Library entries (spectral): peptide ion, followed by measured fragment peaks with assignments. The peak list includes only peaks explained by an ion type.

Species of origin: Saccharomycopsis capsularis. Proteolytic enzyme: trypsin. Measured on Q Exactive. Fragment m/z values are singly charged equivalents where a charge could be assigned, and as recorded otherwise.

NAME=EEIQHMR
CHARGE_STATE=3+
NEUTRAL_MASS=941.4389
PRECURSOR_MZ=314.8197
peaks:
101.071=17% <Q immonium>;102.055=16% <a1>;104.053=3% <M immonium>;110.071=56% <H immonium>;
112.087=8% <R-NH3 immonium>;157.109=2% <y1-H2O>;158.092=9% <y1-NH3>;175.118=70% <y1>;
222.112=31% <y3++>;228.792=2% <y5+++>;231.096=2% <a2>;241.081=8% <b2-H2O>;
242.149=2% <int(IQ)>;286.141=5% <y4++>;289.131=9% <y2-NH3>;306.158=83% <y2>;
426.187=5% <y3-NH3>;443.216=64% <y3>;553.260=4% <y4-H2O>;554.250=100% <y4-NH3>;
571.274=37% <y4>;684.359=10% <y5>;795.390=15% <y6-H2O>
END
Estimated confidence: near certain, 99%